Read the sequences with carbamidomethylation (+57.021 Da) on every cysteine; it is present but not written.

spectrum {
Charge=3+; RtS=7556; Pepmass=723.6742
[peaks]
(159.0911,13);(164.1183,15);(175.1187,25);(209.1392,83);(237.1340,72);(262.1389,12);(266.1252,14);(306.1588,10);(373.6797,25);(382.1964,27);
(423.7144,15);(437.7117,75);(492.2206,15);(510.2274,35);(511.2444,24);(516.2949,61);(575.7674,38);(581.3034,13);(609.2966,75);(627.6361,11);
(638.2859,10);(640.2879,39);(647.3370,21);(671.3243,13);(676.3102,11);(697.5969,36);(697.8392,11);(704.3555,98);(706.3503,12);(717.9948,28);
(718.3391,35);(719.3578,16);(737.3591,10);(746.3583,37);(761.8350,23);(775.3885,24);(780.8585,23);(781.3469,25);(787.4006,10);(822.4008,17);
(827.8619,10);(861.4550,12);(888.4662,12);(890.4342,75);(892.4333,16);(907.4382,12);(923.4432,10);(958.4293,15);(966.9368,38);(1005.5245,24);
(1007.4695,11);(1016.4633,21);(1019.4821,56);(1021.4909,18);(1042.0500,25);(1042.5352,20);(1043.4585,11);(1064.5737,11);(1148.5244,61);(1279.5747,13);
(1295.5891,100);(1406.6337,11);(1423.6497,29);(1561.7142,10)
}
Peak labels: {"y1": 175.1187, "y2": 306.1588, "y4": 516.2949, "y5": 647.3370, "y6": 704.3555, "y7": 890.4342, "y8": 1019.4821, "y9": 1148.5244, "y10": 1295.5891, "y11": 1423.6497, "y12 2+": 780.8585, "y16 2+": 966.9368, "y17 2+": 1016.4633, "b2": 237.1340, "b5": 510.2274, "b6": 609.2966, "b7": 746.3583, "b7 2+": 373.6797, "b8 2+": 437.7117, "b9": 1021.4909, "b9 2+": 511.2444, "b10 2+": 575.7674, "b11": 1279.5747, "b11 2+": 640.2879, "b13 2+": 761.8350, "y11-NH3": 1406.6337, "y16-NH3 2+": 958.4293, "y17-H2O 2+": 1007.4695, "b5-H2O": 492.2206, "a2": 209.1392, "a6": 581.3034, "p-NH3 3+": 717.9948, "internal HQ": 266.1252, "W immonium": 159.0911}
Possible peptides:
1) HVDSAVHQFEEWGMPIMR (firm)
Modifications: none | Elemental formula: C96H141N27O27S2 | Calculated mass: 2167.9932 Da | Protein match: Adenylyl-sulfate reductase subunit alpha (aprA, A0A9E4N5I0) | Order not shown by the fragments: D3-A5, P15-I16

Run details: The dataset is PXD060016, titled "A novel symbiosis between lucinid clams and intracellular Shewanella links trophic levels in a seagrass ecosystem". Enzyme: trypsin. Fragment spectra were generated by HCD and measured on Q Exactive HF.